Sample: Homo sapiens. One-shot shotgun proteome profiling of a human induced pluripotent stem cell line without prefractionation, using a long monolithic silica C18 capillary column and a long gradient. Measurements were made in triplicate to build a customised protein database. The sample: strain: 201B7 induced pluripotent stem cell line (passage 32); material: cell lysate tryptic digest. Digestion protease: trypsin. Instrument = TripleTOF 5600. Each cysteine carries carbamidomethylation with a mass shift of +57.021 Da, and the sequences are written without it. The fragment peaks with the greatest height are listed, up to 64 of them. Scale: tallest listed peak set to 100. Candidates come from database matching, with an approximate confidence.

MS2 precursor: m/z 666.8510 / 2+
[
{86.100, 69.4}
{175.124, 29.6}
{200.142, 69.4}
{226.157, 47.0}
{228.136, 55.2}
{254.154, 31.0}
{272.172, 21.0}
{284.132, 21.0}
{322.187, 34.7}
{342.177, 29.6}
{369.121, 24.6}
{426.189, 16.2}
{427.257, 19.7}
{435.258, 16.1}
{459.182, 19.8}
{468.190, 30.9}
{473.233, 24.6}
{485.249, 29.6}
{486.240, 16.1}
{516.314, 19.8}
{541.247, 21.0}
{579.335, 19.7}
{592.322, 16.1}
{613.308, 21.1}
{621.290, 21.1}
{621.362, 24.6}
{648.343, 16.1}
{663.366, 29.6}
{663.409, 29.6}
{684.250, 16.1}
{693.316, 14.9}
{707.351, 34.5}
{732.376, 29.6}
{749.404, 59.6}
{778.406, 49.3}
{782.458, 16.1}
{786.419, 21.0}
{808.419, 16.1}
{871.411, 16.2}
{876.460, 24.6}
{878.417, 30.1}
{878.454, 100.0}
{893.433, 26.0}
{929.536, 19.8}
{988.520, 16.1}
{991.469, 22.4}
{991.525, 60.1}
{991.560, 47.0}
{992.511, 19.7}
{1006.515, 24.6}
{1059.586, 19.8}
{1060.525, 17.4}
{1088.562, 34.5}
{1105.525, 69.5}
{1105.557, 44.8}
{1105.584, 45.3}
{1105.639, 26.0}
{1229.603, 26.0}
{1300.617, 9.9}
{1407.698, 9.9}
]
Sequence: NLNLEQWLFR, probability 99%
Mods: none
Elemental formula: C62H93N17O16
Monoisotopic mass: 1331.6986 Da
Precursor error: -8.4 ppm
Bond coverage: 6 of 9
From protein: Magnesium transporter MRS2 homolog, mitochondrial (MRS2, Q9HD23)
Protein positions: 156-165
Measured neutral mass: 1331.687 Da
Stretches of unproven order: N1-L2, W7-L8, F9-R10
Peak identities: y6 at 878.454 | a2 at 200.142 | y7 at 991.525 | y5 at 749.404 | b2 at 228.136 | y8 at 1105.584 | y2 at 322.187 | y8-NH3 at 1088.562 | b3 at 342.177 | y5-NH3 at 732.376 | y4 at 621.362